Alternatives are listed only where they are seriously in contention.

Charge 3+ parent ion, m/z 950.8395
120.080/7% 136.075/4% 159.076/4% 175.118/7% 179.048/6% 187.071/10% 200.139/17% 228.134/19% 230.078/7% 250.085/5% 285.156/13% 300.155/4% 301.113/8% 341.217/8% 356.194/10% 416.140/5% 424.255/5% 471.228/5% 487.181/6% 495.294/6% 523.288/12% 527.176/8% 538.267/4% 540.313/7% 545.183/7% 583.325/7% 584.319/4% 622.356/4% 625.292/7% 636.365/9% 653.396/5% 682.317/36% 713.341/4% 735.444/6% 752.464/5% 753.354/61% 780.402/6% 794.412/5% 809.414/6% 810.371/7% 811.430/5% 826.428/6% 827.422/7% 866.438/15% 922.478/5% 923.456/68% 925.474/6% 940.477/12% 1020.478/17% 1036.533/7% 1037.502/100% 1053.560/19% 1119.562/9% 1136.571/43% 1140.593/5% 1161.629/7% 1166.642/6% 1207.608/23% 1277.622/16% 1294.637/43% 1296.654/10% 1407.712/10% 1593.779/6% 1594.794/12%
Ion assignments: y1+ +R 175.118, y4+ +YAE 538.267, y5+ +S 625.292, y6+ +G 682.317, y7+ +A 753.354, y8+ +I 866.438, y9+ +G 923.456, y10+ +N 1037.502, y11+ +V 1136.571, y12+ +A 1207.608, y13+ +S 1294.637, y14+ +L 1407.712, y16+ +GE 1593.779, b2+ +LN 228.134, b3+ +G 285.156, b6+ +LAA 540.313, b7+ +L 653.396, b8+ +V 752.464, y10-NH3+ 1020.478, y13-NH3+ 1277.622, b6-NH3+ 523.288, b7-NH3+ 636.365, b8-NH3+ 735.444, a2+ 200.139, int SA 159.076, int GE 187.071, int GEL 300.155, int NGLA 356.194, imm(F) 120.080, imm(Y) 136.075, y16+ isotope 1594.794
Peptide: LNGLAALVTTFGVGELSAVNGIAGSYAER (99%)
Molecular formula: C126H204N34O41; Cleavages seen: 18 of 28; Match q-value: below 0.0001; Precursor neutral mass: 2849.497 Da

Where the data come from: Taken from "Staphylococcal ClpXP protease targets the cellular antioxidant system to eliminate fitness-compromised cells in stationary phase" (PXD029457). Organism of origin: Staphylococcus aureus. The study asks how Staphylococcus aureus maintains population fitness in stationary phase after growth with excess glucose, proposing that acetate-induced protein damage triggers ClpXP-dependent cell death by degrading antioxidant capacity. Proteomes of a clpP mutant and wild type were compared in stationary phase, with three biological replicates per group. Cleavage enzyme: trypsin. Acquisition instrument: Orbitrap Fusion Lumos.